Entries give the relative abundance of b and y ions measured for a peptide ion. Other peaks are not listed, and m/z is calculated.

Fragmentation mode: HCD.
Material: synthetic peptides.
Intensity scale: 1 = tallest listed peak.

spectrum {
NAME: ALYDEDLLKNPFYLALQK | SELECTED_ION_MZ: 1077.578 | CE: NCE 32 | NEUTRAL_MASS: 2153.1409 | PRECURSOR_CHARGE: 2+
| # | Product m/z | RelativeIntensity | label |
| ---: | ---: | ---: | ---: |
| 1 | 147.113 | 0.24 | y1 |
| 2 | 185.128 | 0.35 | b2 |
| 3 | 275.171 | 0.45 | y2 |
| 4 | 388.255 | 0.27 | y3 |
| 5 | 459.293 | 0.92 | y4 |
| 6 | 572.377 | 0.31 | y5 |
| 7 | 707.288 | 0.41 | b6 |
| 8 | 791.893 | 0.22 | b13++ |
| 9 | 820.372 | 0.32 | b7 |
| 10 | 933.456 | 0.47 | b8 |
| 11 | 979.561 | 1.00 | y8 |
| 12 | 1093.604 | 0.94 | y9 |
| 13 | 1175.594 | 0.39 | b10 |
| 14 | 1221.699 | 0.46 | y10 |
| 15 | 1334.783 | 0.36 | y11 |
| 16 | 1447.867 | 0.30 | y12 |
}

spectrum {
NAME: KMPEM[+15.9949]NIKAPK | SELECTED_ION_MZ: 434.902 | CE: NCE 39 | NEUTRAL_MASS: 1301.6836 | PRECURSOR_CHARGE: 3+
| # | Product m/z | RelativeIntensity | label |
| ---: | ---: | ---: | ---: |
| 1 | 147.113 | 0.30 | y1 |
| 2 | 244.166 | 1.00 | y2 |
| 3 | 260.143 | 0.09 | b2 |
| 4 | 315.203 | 0.31 | y3 |
| 5 | 357.195 | 0.01 | b3 |
| 6 | 443.298 | 0.20 | y4 |
| 7 | 473.755 | 0.01 | y8++ |
| 8 | 486.238 | 0.05 | b4 |
| 9 | 522.281 | 0.09 | y9++ |
| 10 | 556.382 | 0.06 | y5 |
| 11 | 633.273 | 0.01 | b5 |
| 12 | 670.425 | 0.07 | y6 |
| 13 | 747.316 | 0.01 | b6 |
| 14 | 817.460 | 0.04 | y7 |
| 15 | 860.400 | 0.01 | b7 |
| 16 | 946.503 | 0.05 | y8 |
}

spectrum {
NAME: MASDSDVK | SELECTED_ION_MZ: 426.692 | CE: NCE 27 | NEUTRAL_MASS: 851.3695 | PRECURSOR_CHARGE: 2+
| # | Product m/z | RelativeIntensity | label |
| ---: | ---: | ---: | ---: |
| 1 | 147.113 | 0.20 | y1 |
| 2 | 203.085 | 0.32 | b2 |
| 3 | 246.181 | 0.40 | y2 |
| 4 | 448.240 | 0.16 | y4 |
| 5 | 650.299 | 1.00 | y6 |
| 6 | 721.336 | 0.89 | y7 |
}

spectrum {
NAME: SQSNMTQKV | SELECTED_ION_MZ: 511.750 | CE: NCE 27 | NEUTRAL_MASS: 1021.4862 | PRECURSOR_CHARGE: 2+
| # | Product m/z | RelativeIntensity | label |
| ---: | ---: | ---: | ---: |
| 1 | 118.086 | 0.02 | y1 |
| 2 | 216.098 | 0.51 | b2 |
| 3 | 246.181 | 0.15 | y2 |
| 4 | 303.130 | 0.07 | b3 |
| 5 | 374.240 | 0.04 | y3 |
| 6 | 417.173 | 0.03 | b4 |
| 7 | 453.211 | 0.02 | b8++ |
| 8 | 468.234 | 0.05 | y8++ |
| 9 | 475.287 | 0.14 | y4 |
| 10 | 548.213 | 0.05 | b5 |
| 11 | 606.328 | 0.07 | y5 |
| 12 | 720.371 | 0.13 | y6 |
| 13 | 777.320 | 0.04 | b7 |
| 14 | 807.403 | 1.00 | y7 |
| 15 | 905.415 | 0.02 | b8 |
}

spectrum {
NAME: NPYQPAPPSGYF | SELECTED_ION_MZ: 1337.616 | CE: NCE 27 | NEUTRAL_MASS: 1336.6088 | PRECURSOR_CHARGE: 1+
| # | Product m/z | RelativeIntensity | label |
| ---: | ---: | ---: | ---: |
| 1 | 212.103 | 0.01 | b2 |
| 2 | 375.166 | 0.03 | b3 |
| 3 | 503.225 | 0.08 | b4 |
| 4 | 570.256 | 0.02 | y5 |
| 5 | 600.278 | 0.02 | b5 |
| 6 | 667.309 | 1.00 | y6 |
| 7 | 671.315 | 0.08 | b6 |
| 8 | 738.346 | 0.02 | y7 |
| 9 | 768.367 | 0.02 | b7 |
| 10 | 835.398 | 0.28 | y8 |
| 11 | 865.420 | 0.01 | b8 |
| 12 | 952.452 | 0.01 | b9 |
| 13 | 963.457 | 0.05 | y9 |
| 14 | 1009.474 | 0.01 | b10 |
| 15 | 1126.520 | 0.01 | y10 |
| 16 | 1172.537 | 0.02 | b11 |
| 17 | 1223.573 | 0.03 | y11 |
}